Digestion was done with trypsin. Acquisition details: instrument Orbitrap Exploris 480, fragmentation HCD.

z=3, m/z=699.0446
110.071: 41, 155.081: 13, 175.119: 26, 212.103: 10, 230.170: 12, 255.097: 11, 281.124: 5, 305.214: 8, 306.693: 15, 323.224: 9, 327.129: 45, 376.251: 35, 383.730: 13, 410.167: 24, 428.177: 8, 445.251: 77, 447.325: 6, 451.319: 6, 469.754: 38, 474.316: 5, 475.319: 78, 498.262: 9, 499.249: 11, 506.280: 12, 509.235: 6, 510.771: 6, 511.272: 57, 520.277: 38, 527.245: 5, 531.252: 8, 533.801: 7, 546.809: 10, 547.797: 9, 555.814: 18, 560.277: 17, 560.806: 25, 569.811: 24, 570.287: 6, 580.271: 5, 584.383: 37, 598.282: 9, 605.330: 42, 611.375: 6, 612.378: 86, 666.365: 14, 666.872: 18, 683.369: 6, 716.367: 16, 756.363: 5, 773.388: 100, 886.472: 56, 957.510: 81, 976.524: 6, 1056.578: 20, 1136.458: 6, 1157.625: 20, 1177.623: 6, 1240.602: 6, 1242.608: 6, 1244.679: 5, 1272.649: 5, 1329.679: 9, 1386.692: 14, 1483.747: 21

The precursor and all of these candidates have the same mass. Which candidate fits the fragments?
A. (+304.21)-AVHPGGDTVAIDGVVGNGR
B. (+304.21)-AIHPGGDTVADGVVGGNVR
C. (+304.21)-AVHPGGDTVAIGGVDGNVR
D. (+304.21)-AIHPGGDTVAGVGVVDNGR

Choice C ((+304.21)-AVHPGGDTVAIGGVDGNVR).

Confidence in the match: 0.99
Peak annotations: y1 = 175.12, y4 = 445.25, y5 = 560.28, y7 = 716.37, y8 = 773.39, y9 = 886.47, y10 = 957.51, y11 = 1056.58, y12 = 1157.63, y13 = 1272.65, y14 = 1329.68, y15 = 1386.69, y16 = 1483.75, b1 = 376.25, b2 = 475.32, b3 = 612.38, b3(2+) = 306.69, b5(2+) = 383.73, b7(2+) = 469.75, b8(2+) = 520.28, b9(2+) = 569.81, b10(2+) = 605.33, y8-17 = 756.36, b8-18(2+) = 511.27, b9-18(2+) = 560.81, a2 = 447.33, a3 = 584.38, internal-PG = 155.08, internal-PGG = 212.10, internal-PGGD = 327.13, internal-PGGDT = 428.18, internal-PGGDTV = 527.25, immonium H = 110.07, tag ion = 305.21